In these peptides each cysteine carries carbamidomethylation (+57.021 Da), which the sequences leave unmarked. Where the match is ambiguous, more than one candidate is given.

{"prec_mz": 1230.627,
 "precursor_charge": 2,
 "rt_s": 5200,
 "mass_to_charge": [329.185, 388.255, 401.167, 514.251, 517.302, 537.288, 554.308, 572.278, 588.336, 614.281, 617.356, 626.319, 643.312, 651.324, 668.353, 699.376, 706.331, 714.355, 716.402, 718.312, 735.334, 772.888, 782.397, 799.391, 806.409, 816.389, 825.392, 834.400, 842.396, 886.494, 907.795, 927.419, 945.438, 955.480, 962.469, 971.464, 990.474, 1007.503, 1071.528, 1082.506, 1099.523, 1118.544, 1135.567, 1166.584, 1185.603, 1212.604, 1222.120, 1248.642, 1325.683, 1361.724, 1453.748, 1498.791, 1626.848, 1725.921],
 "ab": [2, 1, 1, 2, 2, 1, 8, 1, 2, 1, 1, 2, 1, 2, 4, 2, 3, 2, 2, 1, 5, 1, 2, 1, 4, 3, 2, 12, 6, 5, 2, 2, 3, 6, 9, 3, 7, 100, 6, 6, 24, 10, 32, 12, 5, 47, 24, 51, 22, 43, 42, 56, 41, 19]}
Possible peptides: {"KGEEQYVQHLLQPQNNPQGPR": 0.99}
Modified residues: none
Calculated mass: 2459.2306 Da
Bond coverage: 12 of 20
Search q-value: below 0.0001
From protein: CELF family protein, putative (BN1205_059020, A0A0F7UNU4)
Precursor neutral mass: 2459.239 Da
Assignments:
  537.288 y5-NH3
  554.308 y5
  572.278 b5
  651.324 y6-NH3
  668.353 y6
  718.312 b6-NH3
  735.334 b6
  782.397 y7
  806.409 a7
  816.389 b7-H2O
  834.400 b7
  945.438 b8-NH3
  962.469 b8
  990.474 y9-NH3
  1007.503 y9
  1071.528 a9
  1082.506 b9-NH3
  1099.523 b9
  1118.544 y10-NH3
  1135.567 y10
  1166.584 y20²⁺
  1212.604 b10
  1222.120 precursor-NH3²⁺
  1248.642 y11
  1325.683 b11
  1361.724 y12
  1453.748 b12
  1498.791 y13
  1626.848 y14
  1725.921 y15

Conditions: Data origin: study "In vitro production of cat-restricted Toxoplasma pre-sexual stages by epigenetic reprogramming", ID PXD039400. The study covers Homo sapiens and Toxoplasma gondii RH. Recorded for this sample: strain: RH AP2XII-1 mAID / AP2XI-2 mAID; material: infected human foreskin fibroblast cells; genotype: AP2XII-1 and AP2XI-2 conditional double knockdown (auxin-inducible degron); treatment: indole-3-acetic acid (AP2 depletion); time: 48 h; medium: DMEM with 10% fetal bovine serum. Digestion of the proteins employed trypsin. Spectrometer: Q Exactive HF.